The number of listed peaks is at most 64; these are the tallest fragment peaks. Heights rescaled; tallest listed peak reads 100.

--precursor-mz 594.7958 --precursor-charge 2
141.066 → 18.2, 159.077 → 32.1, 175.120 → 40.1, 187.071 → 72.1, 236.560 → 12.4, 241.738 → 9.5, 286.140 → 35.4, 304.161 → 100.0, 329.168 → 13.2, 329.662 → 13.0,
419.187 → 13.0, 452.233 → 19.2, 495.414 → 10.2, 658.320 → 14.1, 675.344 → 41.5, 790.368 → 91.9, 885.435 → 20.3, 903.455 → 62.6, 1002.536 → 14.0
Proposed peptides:
  GEVLDQKDER	0.99
Modifications: none
Formula: C48H81N15O20
Theoretical neutral mass: 1187.5782 Da
Precursor mass error: -1.0 ppm
Explained intensity: 92%
Bonds covered: 7 of 9
Protein's organism: Arabidopsis thaliana
Observed mass: 1187.577 Da
Termini: one end was not made by the enzyme
Residues whose order the peaks leave open: G1-E2, Q6-K7
Marked peaks:
141.066 → 18.2 unknown, 159.077 → 32.1 a2+, 175.120 → 40.1 y1+, 187.071 → 72.1 b2+, 236.560 → 12.4 unknown, 241.738 → 9.5 unknown, 286.140 → 35.4 b3+, 304.161 → 100.0 y2+, 329.168 → 13.2 y5-H2O++, 329.662 → 13.0 y5-NH3++,
419.187 → 13.0 y3+, 452.233 → 19.2 y7++, 495.414 → 10.2 unknown, 658.320 → 14.1 y5-NH3+, 675.344 → 41.5 y5+, 790.368 → 91.9 y6+, 885.435 → 20.3 b8+, 903.455 → 62.6 y7+, 1002.536 → 14.0 y8+

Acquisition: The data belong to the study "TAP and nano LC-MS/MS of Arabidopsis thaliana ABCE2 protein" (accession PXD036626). The origin of the sample is Arabidopsis thaliana. The sample: material: cell suspension culture; treatment: bait: GSRhino-TAP-tagged ABCE2; extract: tandem affinity purification. Digest: trypsin. Measurements were performed with Orbitrap Exploris 240 as the instrument.